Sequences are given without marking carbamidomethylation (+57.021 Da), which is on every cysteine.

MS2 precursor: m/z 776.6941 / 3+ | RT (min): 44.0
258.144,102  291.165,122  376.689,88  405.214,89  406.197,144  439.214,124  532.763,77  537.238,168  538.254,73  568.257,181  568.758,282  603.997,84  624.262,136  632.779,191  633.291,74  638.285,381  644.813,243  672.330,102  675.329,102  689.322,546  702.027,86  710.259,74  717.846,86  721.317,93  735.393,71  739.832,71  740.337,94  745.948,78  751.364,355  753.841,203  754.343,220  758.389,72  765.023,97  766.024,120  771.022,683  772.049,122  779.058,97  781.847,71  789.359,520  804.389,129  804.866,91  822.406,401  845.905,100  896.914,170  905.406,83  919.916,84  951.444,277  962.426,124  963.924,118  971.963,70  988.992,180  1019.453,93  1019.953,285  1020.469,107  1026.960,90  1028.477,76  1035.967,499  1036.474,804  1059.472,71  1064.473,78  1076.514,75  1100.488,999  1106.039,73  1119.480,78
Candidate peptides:
  KEFSNDREEELEAITMDSGK: firm
Modifications: none | Chemical formula: C96H154N26O39S | Error: +0.8 ppm | Matched intensity: 67% | Backbone bonds with an ion: 14 of 19 | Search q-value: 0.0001 | Neutral mass: 2327.060 Da | Residues whose order the peaks leave open: S4-D6, S18-K20
Ions assigned: 258.14 -> b2; 291.17 -> y3; 405.21 -> b3; 406.20 -> y4; 439.21 -> b7(2+); 532.76 -> y10(2+); 537.24 -> y5; 568.26 -> b9(2+); 624.26 -> b10-NH3(2+); 632.78 -> b10(2+); 638.29 -> y6; 689.32 -> b11(2+); 721.32 -> b6; 751.36 -> y7; 753.84 -> b12(2+); 754.34 -> b12(2+) 13C; 771.02 -> precursor-NH3(3+); 789.36 -> b13(2+); 804.39 -> y14(2+); 822.41 -> y8; 845.91 -> b14(2+); 951.44 -> y9; 962.43 -> y17(2+); 1019.45 -> b17(2+); 1026.96 -> y18-H2O(2+); 1035.97 -> y18(2+); 1036.47 -> y18(2+) 13C; 1100.49 -> y19(2+)

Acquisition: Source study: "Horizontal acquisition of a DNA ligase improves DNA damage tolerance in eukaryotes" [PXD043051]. In terms of species, the sample is from Adineta vaga. For digestion, trypsin was used. Note that the instrument was timsTOF Pro.